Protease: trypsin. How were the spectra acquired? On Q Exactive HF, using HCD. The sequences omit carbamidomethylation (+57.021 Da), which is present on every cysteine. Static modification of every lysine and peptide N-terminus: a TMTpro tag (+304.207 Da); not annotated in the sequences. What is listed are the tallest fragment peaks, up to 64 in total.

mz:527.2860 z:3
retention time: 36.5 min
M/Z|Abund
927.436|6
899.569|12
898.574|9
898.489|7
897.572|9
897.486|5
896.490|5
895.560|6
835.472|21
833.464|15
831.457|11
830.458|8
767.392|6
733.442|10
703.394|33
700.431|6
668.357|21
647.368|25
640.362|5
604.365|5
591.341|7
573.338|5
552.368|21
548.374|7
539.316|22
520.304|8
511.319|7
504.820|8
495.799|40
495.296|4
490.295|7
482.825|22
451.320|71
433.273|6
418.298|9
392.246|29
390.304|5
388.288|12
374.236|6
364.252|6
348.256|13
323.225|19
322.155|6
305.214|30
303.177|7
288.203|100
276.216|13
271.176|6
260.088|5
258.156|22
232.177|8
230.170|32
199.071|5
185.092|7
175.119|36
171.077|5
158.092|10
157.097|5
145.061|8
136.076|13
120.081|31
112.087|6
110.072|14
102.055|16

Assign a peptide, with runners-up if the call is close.
SFESGDTTK
Confidence: confident, 99%
Alternatives: none close

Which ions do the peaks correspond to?
102.06 imm(E), 120.08 imm(F), 260.09 internal SGD, 305.21 whole tag, 364.25 a(1), 392.25 b(1), 451.32 y(1), 511.32 a(2), 539.32 b(2), 552.37 y(2), 640.36 a(3), 668.36 b(3), 927.44 b(6)

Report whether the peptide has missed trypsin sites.
None present.

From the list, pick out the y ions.
y1 and y2.

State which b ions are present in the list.
b1, b2, b3 and b6.

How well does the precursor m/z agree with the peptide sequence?
The theoretical value, m/z 527.2868, yields a relative error of -1.6 ppm.